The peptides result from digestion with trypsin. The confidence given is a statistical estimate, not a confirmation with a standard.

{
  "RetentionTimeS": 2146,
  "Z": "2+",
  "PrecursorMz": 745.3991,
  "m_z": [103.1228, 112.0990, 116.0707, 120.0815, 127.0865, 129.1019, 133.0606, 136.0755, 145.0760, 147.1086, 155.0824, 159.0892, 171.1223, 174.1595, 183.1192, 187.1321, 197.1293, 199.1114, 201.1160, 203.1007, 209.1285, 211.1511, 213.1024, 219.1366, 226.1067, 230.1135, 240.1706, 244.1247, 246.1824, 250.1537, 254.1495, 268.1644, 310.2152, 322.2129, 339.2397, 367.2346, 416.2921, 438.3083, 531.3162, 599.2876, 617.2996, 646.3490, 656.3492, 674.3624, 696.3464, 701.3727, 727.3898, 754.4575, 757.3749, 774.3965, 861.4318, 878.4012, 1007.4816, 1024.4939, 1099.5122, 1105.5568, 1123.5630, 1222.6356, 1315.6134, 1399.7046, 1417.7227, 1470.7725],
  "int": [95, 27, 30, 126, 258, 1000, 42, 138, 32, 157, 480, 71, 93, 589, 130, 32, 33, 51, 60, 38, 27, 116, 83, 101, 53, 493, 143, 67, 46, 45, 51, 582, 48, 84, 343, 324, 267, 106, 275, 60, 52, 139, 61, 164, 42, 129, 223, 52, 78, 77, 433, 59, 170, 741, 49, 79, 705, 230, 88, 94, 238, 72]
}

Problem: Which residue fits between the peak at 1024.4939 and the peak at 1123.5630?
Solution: A residue mass of 99.0684, that of valine (V), matches the observed gap of 99.0691.

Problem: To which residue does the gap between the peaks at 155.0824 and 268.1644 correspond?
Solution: With a residue mass of 113.0841, leucine or isoleucine (L/I) matches the gap of 113.0820.

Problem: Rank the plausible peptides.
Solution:
- GPLVVYSQDN[+0.9840]GLVK: 99%

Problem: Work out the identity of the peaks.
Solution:
m/z 127.09: a2
m/z 129.10: y1-H2O
m/z 136.08: imm Y
m/z 155.08: b2
m/z 240.17: a3
m/z 246.18: y2
m/z 250.15: b3-H2O
m/z 268.16: b3
m/z 310.22: int(PLV)
m/z 339.24: a4
m/z 367.23: b4
m/z 416.29: y4
m/z 531.32: y5
m/z 646.35: y6
m/z 757.37: y7-NH3
m/z 774.40: y7
m/z 861.43: y8
m/z 1007.48: y9-NH3
m/z 1024.49: y9
m/z 1105.56: y10-H2O
m/z 1123.56: y10
m/z 1222.64: y11

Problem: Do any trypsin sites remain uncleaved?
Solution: Zero.

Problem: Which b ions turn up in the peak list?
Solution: b2, b3 and b4.

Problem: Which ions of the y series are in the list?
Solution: y2, y4, y5, y6, y7, y8, y9, y10 and y11.